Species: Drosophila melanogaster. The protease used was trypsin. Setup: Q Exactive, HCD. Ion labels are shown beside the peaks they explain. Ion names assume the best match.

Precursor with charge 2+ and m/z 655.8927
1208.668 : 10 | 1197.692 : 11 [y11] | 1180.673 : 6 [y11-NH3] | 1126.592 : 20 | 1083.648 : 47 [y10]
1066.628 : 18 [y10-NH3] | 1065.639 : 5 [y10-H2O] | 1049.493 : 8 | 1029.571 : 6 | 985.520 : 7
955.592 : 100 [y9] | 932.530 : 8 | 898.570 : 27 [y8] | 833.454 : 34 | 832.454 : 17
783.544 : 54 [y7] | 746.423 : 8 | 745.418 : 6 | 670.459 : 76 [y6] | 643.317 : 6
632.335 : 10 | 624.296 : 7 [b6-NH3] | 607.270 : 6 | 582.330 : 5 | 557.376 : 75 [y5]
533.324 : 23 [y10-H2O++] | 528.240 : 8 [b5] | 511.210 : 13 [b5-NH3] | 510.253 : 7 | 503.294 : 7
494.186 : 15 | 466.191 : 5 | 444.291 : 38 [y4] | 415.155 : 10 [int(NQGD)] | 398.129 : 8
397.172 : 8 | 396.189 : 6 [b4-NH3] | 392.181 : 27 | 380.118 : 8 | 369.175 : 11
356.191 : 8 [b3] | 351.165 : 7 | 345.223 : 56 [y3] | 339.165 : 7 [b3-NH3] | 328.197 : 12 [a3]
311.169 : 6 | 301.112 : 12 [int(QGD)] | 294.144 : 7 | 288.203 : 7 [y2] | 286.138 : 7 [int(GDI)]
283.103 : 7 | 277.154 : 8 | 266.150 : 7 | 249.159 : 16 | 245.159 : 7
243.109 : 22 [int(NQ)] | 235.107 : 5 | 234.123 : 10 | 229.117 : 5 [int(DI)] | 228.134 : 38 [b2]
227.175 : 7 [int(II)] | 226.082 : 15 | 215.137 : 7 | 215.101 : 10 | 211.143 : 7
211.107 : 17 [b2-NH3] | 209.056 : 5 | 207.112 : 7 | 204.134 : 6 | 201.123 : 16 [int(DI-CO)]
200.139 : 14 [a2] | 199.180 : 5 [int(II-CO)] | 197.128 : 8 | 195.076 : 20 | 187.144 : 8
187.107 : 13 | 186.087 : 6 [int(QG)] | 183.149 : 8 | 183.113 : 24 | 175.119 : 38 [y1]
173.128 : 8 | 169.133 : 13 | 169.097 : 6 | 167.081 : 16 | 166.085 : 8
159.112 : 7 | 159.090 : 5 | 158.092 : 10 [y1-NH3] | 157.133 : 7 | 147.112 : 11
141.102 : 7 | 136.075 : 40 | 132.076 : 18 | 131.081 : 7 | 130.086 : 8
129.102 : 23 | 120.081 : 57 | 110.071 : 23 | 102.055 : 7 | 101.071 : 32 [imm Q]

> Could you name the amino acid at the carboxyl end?
Arginine, written R.

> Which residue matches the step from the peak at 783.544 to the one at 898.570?
Gap of 115.026 observed, consistent with residue mass 115.027 for aspartate (D).

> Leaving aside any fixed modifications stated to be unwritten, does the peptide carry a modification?
Negative.

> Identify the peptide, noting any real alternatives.
INQGDIILVGLR
Confidence: 99%